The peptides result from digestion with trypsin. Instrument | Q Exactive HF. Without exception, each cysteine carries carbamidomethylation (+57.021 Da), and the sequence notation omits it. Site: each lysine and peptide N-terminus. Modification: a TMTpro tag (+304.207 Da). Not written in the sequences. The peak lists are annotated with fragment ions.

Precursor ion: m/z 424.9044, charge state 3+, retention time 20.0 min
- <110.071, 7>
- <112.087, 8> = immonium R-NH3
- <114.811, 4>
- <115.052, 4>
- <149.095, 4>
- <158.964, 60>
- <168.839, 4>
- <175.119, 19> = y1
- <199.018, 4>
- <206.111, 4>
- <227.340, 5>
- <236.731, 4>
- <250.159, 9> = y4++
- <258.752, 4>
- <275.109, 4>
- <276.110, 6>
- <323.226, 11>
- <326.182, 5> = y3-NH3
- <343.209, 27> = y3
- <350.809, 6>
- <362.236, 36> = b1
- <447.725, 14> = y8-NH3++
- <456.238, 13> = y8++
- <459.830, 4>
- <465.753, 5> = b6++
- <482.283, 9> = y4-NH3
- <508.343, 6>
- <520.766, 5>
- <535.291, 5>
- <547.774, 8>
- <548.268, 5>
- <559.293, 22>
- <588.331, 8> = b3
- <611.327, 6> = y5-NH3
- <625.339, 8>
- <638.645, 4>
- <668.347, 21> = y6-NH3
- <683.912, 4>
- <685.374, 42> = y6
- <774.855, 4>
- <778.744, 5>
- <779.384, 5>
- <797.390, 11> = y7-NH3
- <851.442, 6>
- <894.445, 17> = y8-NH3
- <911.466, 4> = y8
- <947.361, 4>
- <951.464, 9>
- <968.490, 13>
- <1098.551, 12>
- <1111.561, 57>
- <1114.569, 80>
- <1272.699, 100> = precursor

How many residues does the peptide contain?
Residues: 9.

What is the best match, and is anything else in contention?
GPEGERPAR
Probability correct: 99%

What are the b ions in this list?
b1, b3 and b6.

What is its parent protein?
Small ribosomal subunit protein eS10 (Rps10, P63326), residues 108 to 116; the same sequence is also encoded elsewhere (other genes: 1).